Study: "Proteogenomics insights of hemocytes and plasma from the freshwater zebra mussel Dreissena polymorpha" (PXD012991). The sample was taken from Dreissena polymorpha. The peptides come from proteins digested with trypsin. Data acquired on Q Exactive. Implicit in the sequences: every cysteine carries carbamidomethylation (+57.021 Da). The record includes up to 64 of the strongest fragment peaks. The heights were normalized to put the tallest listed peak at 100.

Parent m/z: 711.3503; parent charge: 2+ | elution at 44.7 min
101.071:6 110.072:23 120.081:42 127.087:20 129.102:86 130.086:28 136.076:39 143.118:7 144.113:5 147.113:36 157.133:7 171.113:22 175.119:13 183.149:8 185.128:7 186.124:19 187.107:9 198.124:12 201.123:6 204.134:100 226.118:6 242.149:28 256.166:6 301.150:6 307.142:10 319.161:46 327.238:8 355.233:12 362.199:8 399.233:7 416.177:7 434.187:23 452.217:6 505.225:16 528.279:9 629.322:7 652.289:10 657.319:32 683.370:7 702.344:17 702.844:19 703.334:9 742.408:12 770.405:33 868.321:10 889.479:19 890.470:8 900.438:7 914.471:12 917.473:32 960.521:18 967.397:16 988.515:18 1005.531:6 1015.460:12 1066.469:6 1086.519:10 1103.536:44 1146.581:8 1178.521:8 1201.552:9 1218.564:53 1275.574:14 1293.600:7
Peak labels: y2 = 204.134, y1-H2O = 129.102, b10 = 1218.564, y3 = 319.161, b9 = 1103.536, immonium F = 120.081, y1 = 147.113, b6 = 770.405, b7 = 917.473, b5 = 657.319, y1-NH3 = 130.086, y4 = 434.187, a7 = 889.479, y2-H2O = 186.124, p-H2O^2+i = 702.844, a8 = 960.521, b8 = 988.515, p-H2O^2 = 702.344, y5 = 505.225, b11 = 1275.574, a6 = 742.408, y6 = 652.289, b9-NH3 = 1086.519, y2-NH3 = 187.107, b4 = 528.279, b3 = 399.233, b7-NH3 = 900.438, a5 = 629.322, y4-H2O = 416.177, y3-H2O = 301.150
Matches:
1) RIEEELFADDGK, probability 99%
Modifications: none
Theoretical neutral mass: 1420.6834 Da
Intensity explained: 67%
Cleavages seen: 9 of 11
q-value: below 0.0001
Protein's organism: Dreissena polymorpha
Order not shown by the fragments: R1-E3